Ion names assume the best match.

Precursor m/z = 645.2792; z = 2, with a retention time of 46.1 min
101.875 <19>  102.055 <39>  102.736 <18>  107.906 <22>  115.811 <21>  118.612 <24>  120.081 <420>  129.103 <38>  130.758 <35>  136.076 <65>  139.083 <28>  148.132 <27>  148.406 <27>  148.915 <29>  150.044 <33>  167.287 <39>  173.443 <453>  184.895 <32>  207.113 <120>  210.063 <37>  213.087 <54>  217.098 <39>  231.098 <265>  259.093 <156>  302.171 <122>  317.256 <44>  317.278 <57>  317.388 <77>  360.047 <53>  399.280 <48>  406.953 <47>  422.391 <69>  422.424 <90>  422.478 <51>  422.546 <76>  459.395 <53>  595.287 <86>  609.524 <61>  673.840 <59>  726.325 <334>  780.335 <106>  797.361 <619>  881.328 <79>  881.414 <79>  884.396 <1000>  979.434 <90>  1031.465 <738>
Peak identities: y4 595.29 | y5 +M 726.33 | y6 +A 797.36 | y7 +S 884.40 | y8 +F 1031.47 | b2 +EE 259.09 | y6-17 780.34 | a1 102.06 | a2 231.10 | imm. F 120.08 | imm. Y 136.08
First choice: EEFSAMREQY, 99%
Elemental formula: C55H80N14O20S
Calculated monoisotopic mass: 1288.5394 Da
Explained intensity: 63%
From protein: Ras-related protein M-Ras (MRAS, O14807)
Residues: 72-81
Residues whose order the peaks leave open: R7-Y10

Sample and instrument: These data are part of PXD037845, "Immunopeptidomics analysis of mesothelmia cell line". The sample was obtained from Homo sapiens. Cryomilled cells lysed in IGEPAL buffer; HLA-I complexes captured with W6/32 antibody, eluted with 10% acetic acid, RP-HPLC fractionated into 48 fractions concatenated to 10; nanoLC C18 Orbitrap Fusion DDA, HCD, no enzyme. A protease was not used on the sample before the peptides were measured. Recorded on Orbitrap Fusion.